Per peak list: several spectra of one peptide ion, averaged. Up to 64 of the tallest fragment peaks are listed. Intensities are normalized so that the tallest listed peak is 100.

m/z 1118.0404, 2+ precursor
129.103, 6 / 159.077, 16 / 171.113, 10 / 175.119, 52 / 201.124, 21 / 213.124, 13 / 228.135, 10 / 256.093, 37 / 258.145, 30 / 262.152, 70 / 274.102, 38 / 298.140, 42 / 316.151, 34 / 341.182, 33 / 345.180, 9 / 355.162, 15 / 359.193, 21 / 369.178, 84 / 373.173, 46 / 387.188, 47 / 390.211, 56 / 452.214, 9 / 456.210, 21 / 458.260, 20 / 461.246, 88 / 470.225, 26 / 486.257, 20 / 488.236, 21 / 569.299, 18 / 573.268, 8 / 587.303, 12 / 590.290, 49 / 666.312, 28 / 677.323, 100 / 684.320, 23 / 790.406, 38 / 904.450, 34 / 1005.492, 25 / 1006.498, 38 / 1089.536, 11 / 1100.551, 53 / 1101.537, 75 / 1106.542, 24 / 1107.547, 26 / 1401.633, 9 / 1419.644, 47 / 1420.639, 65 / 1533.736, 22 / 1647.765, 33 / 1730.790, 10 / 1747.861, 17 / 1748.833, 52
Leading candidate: LDSAIAN(+0.98)LN(+0.98)NTTTNLSEAQSR (prob. 0.35); LDSAIANLN(+0.98)N(+0.98)TTTNLSEAQSR (prob. 0.30); LDSAIAN(+0.98)LNN(+0.98)TTTNLSEAQSR (prob. 0.25)
Positional isomers that this scan does not fully resolve.
Identified fragments, assuming the first: 175.12 -> y1; 262.15 -> y2; 390.21 -> y3; 461.25 -> y4; 590.29 -> y5; 677.32 -> y6; 790.41 -> y7; 904.45 -> y8; 1005.49 -> y9; 1106.54 -> y10; 316.15 -> b3; 387.19 -> b4; 573.27 -> y5-NH3; 1419.64 -> y13-NH3; 298.14 -> b3-H2O; 369.18 -> b4-H2O; 201.12 -> a2; 359.19 -> a4; 159.08 -> internal SA; 228.14 -> internal NL; 256.09 -> internal DSA-H2O; 274.10 -> internal DSA; 1107.55 -> y10 M+1; 1420.64 -> y13-NH3 M+1

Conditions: The origin of the sample is Escherichia coli. How were the ions fragmented? By HCD.